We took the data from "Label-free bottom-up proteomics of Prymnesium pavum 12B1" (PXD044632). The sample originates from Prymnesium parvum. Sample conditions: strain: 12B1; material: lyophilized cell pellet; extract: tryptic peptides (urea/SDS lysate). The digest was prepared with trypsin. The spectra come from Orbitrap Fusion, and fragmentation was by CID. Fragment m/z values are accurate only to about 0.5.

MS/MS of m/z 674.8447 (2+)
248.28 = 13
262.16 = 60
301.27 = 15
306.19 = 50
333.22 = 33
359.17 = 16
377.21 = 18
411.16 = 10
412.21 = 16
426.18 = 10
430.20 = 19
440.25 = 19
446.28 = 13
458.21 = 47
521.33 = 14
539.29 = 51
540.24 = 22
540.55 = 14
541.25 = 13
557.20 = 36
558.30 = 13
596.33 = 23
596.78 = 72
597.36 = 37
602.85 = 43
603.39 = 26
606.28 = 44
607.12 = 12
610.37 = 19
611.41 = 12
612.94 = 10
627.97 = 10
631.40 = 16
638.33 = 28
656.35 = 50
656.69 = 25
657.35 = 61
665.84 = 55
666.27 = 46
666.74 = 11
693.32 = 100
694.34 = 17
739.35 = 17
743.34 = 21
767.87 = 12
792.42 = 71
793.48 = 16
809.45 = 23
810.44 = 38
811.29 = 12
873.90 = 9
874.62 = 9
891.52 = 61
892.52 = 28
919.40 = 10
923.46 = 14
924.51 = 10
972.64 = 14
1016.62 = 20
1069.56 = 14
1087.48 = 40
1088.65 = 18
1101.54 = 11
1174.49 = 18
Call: GSVDVVVSC(cam)LASR [99%]
Theoretical neutral mass: 1347.6816 Da | Precursor error: -5.0 ppm | Intensity explained: 58% | Cleavages seen: 10 of 12 | Source protein: Divinyl chlorophyllide a 8-vinyl-reductase, chloroplastic (AB1Y20_014194, A0AB34IFG6) | Location: 114-126 | Observed mass: 1347.675 Da
Fragment matches: {"262.16": "y2", "333.22": "y3", "446.28": "y4", "606.28": "y5", "693.32": "y6", "792.42": "y7", "891.52": "y8", "602.85": "y11++", "359.17": "b4", "458.21": "b5", "557.20": "b6", "656.35": "b7", "743.34": "b8", "1016.62": "b10", "1087.48": "b11", "1174.49": "b12", "440.25": "b5-H2O", "539.29": "b6-H2O", "638.33": "b7-H2O", "1069.56": "b11-H2O", "430.20": "a5", "665.84": "p-H2O++", "540.24": "b6-H2O isotope", "558.30": "b6 isotope", "607.12": "y5 isotope", "694.34": "y6 isotope", "793.48": "y7 isotope", "892.52": "y8 isotope", "1088.65": "b11 isotope"}